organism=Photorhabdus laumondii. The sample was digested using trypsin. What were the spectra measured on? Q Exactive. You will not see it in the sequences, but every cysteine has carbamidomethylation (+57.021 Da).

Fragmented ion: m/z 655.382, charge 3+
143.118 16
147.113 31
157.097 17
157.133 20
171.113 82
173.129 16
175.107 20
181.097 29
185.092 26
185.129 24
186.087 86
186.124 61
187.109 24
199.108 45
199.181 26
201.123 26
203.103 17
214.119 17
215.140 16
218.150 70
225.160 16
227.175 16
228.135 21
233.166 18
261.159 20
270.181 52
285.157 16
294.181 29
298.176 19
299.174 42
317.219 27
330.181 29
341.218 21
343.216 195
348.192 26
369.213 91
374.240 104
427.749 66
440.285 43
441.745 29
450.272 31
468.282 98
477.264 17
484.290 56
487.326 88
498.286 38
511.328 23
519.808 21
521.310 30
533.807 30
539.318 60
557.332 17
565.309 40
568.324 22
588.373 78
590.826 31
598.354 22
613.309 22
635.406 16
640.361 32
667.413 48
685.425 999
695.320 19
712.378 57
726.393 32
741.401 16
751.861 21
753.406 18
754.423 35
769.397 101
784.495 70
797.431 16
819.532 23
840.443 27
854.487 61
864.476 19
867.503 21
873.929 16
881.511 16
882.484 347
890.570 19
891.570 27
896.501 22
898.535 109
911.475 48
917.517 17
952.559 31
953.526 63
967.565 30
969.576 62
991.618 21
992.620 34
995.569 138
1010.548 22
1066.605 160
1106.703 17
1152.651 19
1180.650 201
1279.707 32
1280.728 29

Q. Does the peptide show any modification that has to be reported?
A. No, nothing to report.

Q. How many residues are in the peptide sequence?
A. It contains 20 residues.

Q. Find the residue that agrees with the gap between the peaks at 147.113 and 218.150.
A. The two peaks differ by 71.037; this matches alanine (A), residue mass 71.037.

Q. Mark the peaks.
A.
* 143.12 = a2
* 147.11 = y1
* 157.10 = internal GV
* 157.13 = internal LA-CO
* 171.11 = b2
* 181.10 = internal PT-H2O
* 185.13 = internal LA
* 186.09 = internal AN
* 186.12 = internal NV-CO
* 199.11 = internal PT
* 199.18 = internal LL-CO
* 201.12 = y2-NH3
* 214.12 = internal NV
* 215.14 = internal TI
* 218.15 = y2
* 227.18 = internal LL
* 228.14 = internal GVA
* 270.18 = b3
* 285.16 = internal ANV
* 298.18 = internal VPT
* 299.17 = internal LAN
* 317.22 = y3
* 341.22 = b4
* 343.22 = y7²⁺
* 369.21 = internal PTIG
* 374.24 = y4
* 441.75 = b9²⁺
* 468.28 = internal PTIGV
* 487.33 = y5
* 498.29 = b10²⁺
* 533.81 = b11²⁺
* 539.32 = internal PTIGVA
* 565.31 = b6
* 588.37 = y6
* 590.83 = b12²⁺
* 640.36 = b13²⁺
* 667.41 = y7-H2O
* 685.43 = y7
* 712.38 = b7
* 741.40 = a8
* 769.40 = b8
* 784.50 = y8
* 854.49 = a9
* 864.48 = b9-H2O
* 881.51 = y9-NH3
* 882.48 = b9
* 898.54 = y9
* 917.52 = y19-NH3²⁺
* 967.57 = a10
* 969.58 = y10
* 995.57 = b10
* 1066.61 = b11
* 1152.65 = a12
* 1180.65 = b12
* 1279.71 = b13
* 1280.73 = b13+i

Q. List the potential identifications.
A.
* LGVASHFGLLANVPTIGVAK, 99%

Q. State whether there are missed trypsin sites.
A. None were missed.

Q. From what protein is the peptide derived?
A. Endonuclease V (nfi, Q7N959), residues 112 to 131.

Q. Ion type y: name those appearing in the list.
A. y1, y2, y3, y4, y5, y6, y7, y8, y9 and y10.